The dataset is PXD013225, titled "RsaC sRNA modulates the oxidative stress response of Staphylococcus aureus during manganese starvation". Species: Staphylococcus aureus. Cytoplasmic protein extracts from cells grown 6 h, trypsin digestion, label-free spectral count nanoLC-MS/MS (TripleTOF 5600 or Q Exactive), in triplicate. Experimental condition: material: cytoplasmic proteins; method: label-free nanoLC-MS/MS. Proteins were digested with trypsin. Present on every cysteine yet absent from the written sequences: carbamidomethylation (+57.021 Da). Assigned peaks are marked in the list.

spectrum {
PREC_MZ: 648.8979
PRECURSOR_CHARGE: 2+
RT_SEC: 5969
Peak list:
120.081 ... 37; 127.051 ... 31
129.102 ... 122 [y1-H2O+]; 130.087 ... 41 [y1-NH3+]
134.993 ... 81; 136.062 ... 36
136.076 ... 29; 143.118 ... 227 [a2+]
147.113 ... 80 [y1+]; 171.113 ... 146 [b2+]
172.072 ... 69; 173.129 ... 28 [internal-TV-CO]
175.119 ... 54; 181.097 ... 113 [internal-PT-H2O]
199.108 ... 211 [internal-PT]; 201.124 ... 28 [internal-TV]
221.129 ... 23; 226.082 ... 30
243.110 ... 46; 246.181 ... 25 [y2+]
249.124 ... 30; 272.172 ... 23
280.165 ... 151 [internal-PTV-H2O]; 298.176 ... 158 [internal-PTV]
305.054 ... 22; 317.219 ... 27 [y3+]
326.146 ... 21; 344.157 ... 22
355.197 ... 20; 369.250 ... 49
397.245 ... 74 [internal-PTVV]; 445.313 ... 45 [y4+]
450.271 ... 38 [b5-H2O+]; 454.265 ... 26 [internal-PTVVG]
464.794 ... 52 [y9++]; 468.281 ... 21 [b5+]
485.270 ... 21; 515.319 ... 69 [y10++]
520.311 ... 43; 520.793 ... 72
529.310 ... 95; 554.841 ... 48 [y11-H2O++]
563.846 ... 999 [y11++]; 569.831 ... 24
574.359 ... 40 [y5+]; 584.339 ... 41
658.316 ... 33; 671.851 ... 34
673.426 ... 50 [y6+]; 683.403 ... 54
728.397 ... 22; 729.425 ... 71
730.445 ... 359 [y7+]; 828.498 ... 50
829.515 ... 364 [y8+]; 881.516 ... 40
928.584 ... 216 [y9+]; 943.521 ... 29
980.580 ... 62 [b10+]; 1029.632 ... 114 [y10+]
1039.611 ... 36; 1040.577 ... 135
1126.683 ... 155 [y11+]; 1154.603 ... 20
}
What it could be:
#1 GIPTVVGVEKAVK (99%)
Modifications: none | Molecular formula: C59H105N15O17 | Matched intensity: 74% | Bonds covered: 11 of 12 | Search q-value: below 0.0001 | Protein: Pyruvate kinase (pyk, Q99TG5)
Likely also present: NGATFISTNPDVSIPKER (3+, m/z 649.34): 172.072 (b2+) | 175.119 (y1+) | 243.110 (b3+) | 344.157 (b4+) | 529.310 (y4+) | 729.425 (y6+) | 828.498 (y7+) | 943.521 (y8+) | 1040.577 (y9+)